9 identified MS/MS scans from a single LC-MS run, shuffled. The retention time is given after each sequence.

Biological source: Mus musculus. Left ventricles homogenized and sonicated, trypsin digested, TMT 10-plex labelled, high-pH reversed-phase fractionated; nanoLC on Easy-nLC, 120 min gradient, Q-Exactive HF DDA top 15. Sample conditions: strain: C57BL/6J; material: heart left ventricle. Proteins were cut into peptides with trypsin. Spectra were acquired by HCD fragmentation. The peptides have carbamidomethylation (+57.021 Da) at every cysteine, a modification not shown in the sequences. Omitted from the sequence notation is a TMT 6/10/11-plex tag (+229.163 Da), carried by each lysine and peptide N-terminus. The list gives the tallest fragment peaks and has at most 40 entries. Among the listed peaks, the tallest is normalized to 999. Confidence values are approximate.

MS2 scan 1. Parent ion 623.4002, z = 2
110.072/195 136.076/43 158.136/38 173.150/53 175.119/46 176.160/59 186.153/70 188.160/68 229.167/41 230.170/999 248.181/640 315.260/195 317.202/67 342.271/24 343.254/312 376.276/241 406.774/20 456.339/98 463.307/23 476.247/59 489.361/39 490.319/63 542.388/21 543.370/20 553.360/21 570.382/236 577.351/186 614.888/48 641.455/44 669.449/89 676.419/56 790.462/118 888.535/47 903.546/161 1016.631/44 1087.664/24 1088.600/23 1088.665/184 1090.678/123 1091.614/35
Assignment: ILNVSNK (99%)
Annotation:
ion	m/z
tag ion	230.170
a1	315.260
b1	343.254
y1	376.276
b2	456.339
y2	490.319
a3	542.388
b3-NH3	553.360
b3	570.382
y3	577.351
parent-NH3++	614.888
a4	641.455
b4	669.449
y4	676.419
y5	790.462
y6	903.546
RT: 44.4 min

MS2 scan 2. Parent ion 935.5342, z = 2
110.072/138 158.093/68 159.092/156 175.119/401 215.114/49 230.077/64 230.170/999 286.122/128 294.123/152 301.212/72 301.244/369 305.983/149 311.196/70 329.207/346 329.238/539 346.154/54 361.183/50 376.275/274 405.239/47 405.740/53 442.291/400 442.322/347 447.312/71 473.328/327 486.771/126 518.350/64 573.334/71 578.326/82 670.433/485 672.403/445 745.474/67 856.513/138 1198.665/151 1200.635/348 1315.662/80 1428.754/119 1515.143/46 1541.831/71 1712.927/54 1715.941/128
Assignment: VLIDWINDVLVGER (99%)
Annotation:
ion	m/z
y1-NH3	158.093
immonium W	159.092
y1	175.119
int(ND)	230.077
tag ion	230.170
a1	301.244
b1	329.238
y3	361.183
b2	442.322
y5	573.334
b4	670.433
y6	672.403
b5	856.513
b8	1198.665
y10	1200.635
y11	1315.662
y12	1428.754
y13	1541.831
RT: 101.3 min

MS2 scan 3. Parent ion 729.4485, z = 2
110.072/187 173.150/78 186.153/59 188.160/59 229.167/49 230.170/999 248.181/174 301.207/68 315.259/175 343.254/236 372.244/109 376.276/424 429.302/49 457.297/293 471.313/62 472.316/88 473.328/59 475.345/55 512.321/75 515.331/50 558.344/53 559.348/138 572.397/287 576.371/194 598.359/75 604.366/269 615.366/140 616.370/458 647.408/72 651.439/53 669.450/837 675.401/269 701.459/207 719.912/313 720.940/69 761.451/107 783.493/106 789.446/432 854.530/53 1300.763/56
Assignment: LNFANPPVK (99%)
Annotation:
ion	m/z
tag ion	230.170
a1	315.259
b1	343.254
y1	376.276
a2	429.302
b2	457.297
y2	475.345
y3	572.397
a3	576.371
b3	604.366
a4	647.408
y4-H2O	651.439
y4	669.450
b4	675.401
parent-NH3++	720.940
a5	761.451
y5	783.493
b5	789.446
y6	854.530
RT: 53.1 min

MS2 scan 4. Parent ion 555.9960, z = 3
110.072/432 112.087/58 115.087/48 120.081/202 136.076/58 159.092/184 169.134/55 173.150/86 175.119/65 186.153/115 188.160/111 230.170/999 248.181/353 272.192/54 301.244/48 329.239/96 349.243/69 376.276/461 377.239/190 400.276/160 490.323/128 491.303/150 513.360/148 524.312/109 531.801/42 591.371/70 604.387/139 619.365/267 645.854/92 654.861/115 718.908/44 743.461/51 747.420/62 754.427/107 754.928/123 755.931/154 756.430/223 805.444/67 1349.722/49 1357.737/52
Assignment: FIEWTRLDK (99%)
Annotation:
ion	m/z
immonium R-NH3	112.087
immonium F	120.081
immonium W	159.092
tag ion	230.170
a1	349.243
y1	376.276
b1	377.239
b2	490.323
y2	491.303
y6++	524.312
b6++	531.801
a3	591.371
y3	604.387
b3	619.365
b8++	645.854
y4-NH3	743.461
b4	805.444
RT: 58.3 min

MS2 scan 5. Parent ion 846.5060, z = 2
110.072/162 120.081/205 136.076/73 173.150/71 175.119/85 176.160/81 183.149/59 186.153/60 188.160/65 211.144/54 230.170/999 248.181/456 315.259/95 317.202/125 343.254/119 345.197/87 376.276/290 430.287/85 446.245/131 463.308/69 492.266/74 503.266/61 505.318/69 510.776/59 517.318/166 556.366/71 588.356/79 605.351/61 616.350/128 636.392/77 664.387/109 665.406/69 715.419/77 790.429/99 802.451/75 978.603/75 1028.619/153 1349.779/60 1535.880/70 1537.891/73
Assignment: SLSFPLALEEK (99%)
Annotation:
ion	m/z
immonium F	120.081
tag ion	230.170
b1	317.202
y1	376.276
b2	430.287
y2	505.318
b3	517.318
y3-H2O	616.350
a4	636.392
b4	664.387
y7	1028.619
RT: 69.7 min

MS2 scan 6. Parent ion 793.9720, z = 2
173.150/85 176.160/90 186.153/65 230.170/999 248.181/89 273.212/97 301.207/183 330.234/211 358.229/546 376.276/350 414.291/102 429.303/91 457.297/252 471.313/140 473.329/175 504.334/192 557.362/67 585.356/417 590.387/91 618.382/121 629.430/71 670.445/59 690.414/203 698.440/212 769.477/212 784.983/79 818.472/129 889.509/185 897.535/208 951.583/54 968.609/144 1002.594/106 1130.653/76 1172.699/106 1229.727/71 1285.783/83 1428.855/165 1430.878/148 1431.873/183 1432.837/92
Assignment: QVQLAQWQK (99%)
Annotation:
ion	m/z
tag ion	230.170
a1	330.234
b1	358.229
y1	376.276
a2	429.303
b2	457.297
y2	504.334
a3	557.362
b3	585.356
a4	670.445
y3	690.414
b4	698.440
b5	769.477
y4	818.472
y5	889.509
b6	897.535
y6	1002.594
y7	1130.653
y8	1229.727
RT: 49.8 min

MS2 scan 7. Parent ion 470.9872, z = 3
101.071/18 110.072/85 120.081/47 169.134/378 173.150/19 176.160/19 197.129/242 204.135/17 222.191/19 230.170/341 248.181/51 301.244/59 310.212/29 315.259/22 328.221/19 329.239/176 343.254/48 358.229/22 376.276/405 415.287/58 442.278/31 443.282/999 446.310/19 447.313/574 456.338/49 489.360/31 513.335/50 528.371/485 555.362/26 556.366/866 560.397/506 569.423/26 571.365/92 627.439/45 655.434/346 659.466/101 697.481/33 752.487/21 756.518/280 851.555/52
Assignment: VNIVPVIAK (99%)
Annotation:
ion	m/z
int(VP-CO)	169.134
int(VP)	197.129
tag ion	230.170
a1	301.244
int(IVP)	310.212
b1	329.239
y1	376.276
a2	415.287
b2	443.282
y2	447.313
a3	528.371
b3	556.366
y3	560.397
a4	627.439
b4	655.434
y4	659.466
b5	752.487
y5	756.518
b6	851.555
RT: 61.1 min

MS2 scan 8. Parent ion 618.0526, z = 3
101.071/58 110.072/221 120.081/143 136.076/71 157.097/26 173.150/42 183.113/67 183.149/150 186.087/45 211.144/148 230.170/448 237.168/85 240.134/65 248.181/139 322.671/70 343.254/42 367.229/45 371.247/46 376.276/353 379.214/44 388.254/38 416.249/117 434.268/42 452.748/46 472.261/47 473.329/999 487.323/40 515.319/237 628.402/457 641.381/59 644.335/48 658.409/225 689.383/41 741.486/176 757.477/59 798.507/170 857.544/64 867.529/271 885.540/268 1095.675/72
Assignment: WVLIGSPLVGQPK (99%)
Annotation:
ion	m/z
immonium Q	101.071
int(VG)	157.097
int(PL-CO)	183.149
int(GQ)	186.087
int(PL)	211.144
tag ion	230.170
y2++	237.168
y1	376.276
a1	388.254
b1	416.249
y2	473.329
a2	487.323
b2	515.319
b3	628.402
y4-NH3	641.381
y4	658.409
b4	741.486
y5	757.477
b5	798.507
a6	857.544
b6-H2O	867.529
b6	885.540
b8	1095.675
RT: 74.8 min

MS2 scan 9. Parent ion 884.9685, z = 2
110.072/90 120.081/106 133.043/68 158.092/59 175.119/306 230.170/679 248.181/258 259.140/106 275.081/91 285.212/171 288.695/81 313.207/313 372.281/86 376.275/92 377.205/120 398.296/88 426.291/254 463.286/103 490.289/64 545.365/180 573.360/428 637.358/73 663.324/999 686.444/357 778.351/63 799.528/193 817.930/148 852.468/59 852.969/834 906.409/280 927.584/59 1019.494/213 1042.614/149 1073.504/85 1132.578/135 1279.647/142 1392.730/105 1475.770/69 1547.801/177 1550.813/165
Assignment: M[+15.9949]LFLLGADGGCITR (99%)
Annotation:
ion	m/z
immonium F	120.081
immonium C(cam)	133.043
y1-NH3	158.092
y1	175.119
tag ion	230.170
y2-NH3	259.140
int(GGC)	275.081
b1	377.205
b2-CH4SO	426.291
b2	490.289
b3-CH4SO	573.360
b3	637.358
y6	663.324
b4-CH4SO	686.444
y7	778.351
b5-CH4SO	799.528
parent-CH4SO++	852.969
y9	906.409
b7-CH4SO	927.584
y10	1019.494
b8-CH4SO	1042.614
y11	1132.578
y12	1279.647
y13	1392.730
b12-H2O	1475.770
RT: 66.0 min